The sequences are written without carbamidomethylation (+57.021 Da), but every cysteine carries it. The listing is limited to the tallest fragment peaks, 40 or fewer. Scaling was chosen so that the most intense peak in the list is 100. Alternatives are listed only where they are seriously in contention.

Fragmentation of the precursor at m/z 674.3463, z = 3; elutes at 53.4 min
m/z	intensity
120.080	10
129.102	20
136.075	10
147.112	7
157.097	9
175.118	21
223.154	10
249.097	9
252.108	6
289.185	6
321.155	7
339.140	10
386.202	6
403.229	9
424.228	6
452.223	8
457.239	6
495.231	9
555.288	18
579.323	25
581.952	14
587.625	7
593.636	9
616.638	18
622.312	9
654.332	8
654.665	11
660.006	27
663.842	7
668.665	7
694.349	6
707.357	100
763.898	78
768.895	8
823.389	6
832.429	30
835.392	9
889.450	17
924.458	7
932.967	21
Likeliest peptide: [Carbamyl]-LSNHISSLFREDQIYR
Probability: 99%
Mods: carbamylation on the N-terminus
Calculated mass: 2020.0126 Da
Precursor mass error: +2.2 ppm
Explained intensity: 72%
Backbone bonds with an ion: 10 of 15
Protein's organism: Homo sapiens
Observed mass: 2020.017 Da
Stretches of unproven order: S7-R10, Q13-Y15
Peak assignments: 120.080 = Imm-F; 129.102 = a1; 136.075 = Imm-Y; 157.097 = b1; 175.118 = y1; 252.108 = int NH; 321.155 = y2-NH3; 339.140 = int SNH; 452.223 = int SNHI; 495.231 = b4; 555.288 = y13+++; 579.323 = y4; 622.312 = y15+++; 663.842 = y10++; 668.665 = parent-NH3+++; 694.349 = y5; 707.357 = y11++; 763.898 = y12++; 823.389 = y6; 832.429 = y13++; 889.450 = y14++; 924.458 = y15-NH3++; 932.967 = y15++

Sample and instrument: Organism: Homo sapiens. Experimental condition: clinical group: histologically normal; time: fetal; material: testis; extract: basic reversed-phase peptide fractionation; method: basic reversed-phase fractionation, LTQ Orbitrap Elite; fraction: 14. Enzymatic digestion was performed using trypsin. The peptide ions were fragmented by HCD.